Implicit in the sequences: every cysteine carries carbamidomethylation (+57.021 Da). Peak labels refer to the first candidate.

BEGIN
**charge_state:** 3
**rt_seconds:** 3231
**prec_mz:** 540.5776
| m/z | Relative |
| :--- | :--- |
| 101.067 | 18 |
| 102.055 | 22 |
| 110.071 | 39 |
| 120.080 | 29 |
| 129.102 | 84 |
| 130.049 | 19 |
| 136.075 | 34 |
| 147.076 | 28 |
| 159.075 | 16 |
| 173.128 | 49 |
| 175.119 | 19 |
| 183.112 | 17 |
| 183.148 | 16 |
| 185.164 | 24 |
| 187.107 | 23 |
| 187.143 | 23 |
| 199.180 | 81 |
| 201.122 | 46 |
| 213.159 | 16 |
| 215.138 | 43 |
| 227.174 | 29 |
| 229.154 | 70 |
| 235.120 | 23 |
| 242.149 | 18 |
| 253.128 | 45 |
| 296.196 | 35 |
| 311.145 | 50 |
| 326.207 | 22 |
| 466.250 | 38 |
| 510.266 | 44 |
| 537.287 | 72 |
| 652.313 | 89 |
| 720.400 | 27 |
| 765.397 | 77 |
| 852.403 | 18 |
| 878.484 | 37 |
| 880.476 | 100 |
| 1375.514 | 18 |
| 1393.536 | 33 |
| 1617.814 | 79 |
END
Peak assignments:
mz,ion
102.055,immonium E
110.071,immonium H
199.180,a2+
227.174,b2+
235.120,y2-H2O+
253.128,y2+
1375.514,y12-H2O+
1393.536,y12+
Ranking:
#1 ILGTEDDDEEHIPH, probability 0.60
Precursor neutral mass: 1618.711 Da

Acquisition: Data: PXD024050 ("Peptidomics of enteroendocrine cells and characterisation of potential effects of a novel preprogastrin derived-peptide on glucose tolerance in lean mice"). The sample was prepared from Mus musculus. The samples were not digested with a protease. The spectra were recorded on Q Exactive.